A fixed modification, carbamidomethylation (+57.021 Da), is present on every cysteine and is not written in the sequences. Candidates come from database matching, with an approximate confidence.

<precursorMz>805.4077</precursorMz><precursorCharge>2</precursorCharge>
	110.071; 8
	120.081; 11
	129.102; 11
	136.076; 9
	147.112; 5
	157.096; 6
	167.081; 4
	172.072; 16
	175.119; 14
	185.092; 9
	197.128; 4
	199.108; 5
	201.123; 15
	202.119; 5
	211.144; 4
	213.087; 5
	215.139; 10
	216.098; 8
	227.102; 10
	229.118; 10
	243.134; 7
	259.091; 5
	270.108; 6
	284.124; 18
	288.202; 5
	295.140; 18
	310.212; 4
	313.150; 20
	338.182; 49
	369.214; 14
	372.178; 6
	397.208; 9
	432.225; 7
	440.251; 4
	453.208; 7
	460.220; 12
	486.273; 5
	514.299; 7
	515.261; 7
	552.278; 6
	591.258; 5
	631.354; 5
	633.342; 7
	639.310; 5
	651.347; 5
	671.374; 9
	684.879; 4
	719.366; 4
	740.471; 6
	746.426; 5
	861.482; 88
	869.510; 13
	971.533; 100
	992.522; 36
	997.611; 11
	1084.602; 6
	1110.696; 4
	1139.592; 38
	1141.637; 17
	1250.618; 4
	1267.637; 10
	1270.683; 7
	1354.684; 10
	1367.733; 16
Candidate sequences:
1) ASPSQFMPLVVDYR: 99%
Elemental formula: C73H112N18O21S; Theoretical neutral mass: 1608.7970 Da; Precursor mass error: +2.4 ppm; Source protein: Polyribonucleotide nucleotidyltransferase 1, mitochondrial (Pnpt1, Q8K1R3); Location: 90-103; Order not shown by the fragments: A1-P3, S4-Q5, P8-L9
Ion assignments: immonium F at 120.081, immonium Y at 136.076, y1 at 175.119, internal PSQ-H2O at 295.140, internal PLV at 310.212, internal PSQ at 313.150, y2 at 338.182, y3 at 453.208, internal PSQF at 460.220, y4 at 552.278, internal PSQFM at 591.258, y5 at 651.347, y6-H2O at 746.426, y7 at 861.482, y8 at 992.522, y9 at 1139.592, y10-NH3 at 1250.618, y11 at 1354.684
Probably co-isolated: GNAPEGLPQLMEVVR (2+), giving b2 at 172.072, y5 at 633.342, b7 at 639.310, y8 at 971.533, y10 at 1141.637, y11 at 1270.683, y12 at 1367.733

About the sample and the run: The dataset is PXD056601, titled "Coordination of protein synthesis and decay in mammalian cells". The specimen is from Mus musculus. The protein sample was treated with trypsin for digestion. The instrument in this experiment was Orbitrap Exploris 480; ions were fragmented by HCD.